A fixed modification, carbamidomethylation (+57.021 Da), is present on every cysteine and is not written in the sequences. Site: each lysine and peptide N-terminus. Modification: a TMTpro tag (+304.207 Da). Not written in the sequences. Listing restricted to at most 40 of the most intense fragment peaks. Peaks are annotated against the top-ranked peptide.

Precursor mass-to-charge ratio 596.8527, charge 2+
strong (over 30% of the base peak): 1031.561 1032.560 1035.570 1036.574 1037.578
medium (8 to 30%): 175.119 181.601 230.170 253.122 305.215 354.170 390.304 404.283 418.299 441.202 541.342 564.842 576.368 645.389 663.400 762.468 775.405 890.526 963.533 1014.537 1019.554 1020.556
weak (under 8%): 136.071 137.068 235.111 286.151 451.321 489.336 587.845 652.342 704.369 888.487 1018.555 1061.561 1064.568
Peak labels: 175.119 (y1 +R), 704.369 (y6), 775.405 (y7 +A), 418.299 (b1 +I), 489.336 (b2 +A), 576.368 (b3 +S), 663.400 (b4 +S), 762.468 (b5 +V), 890.526 (b6 +Q), 286.151 (y2-NH3), 645.389 (b4-H2O), 390.304 (a1), 587.845 (precursor-H2O^2), 305.215 (whole tag)
Possible peptides:
1. IASSVQQR (confidence 99%)
Modified residues: only the fixed ones | Molecular formula: C44[13C]7H90N14[15N]2O16 | Monoisotopic mass: 1191.6896 Da | Error: +1.0 ppm | Intensity explained: 23% | Backbone bonds with an ion: 7 of 7 | Source protein: WD repeat-containing protein 89 (Wdr89, Q9D0R9) | Taxon: Mus musculus | Residues the ladder does not order: none

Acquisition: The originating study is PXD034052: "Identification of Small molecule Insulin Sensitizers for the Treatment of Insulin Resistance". The sample derives from Mus musculus. Digestion protease: trypsin. Fragmentation by HCD; spectra measured on Orbitrap Eclipse.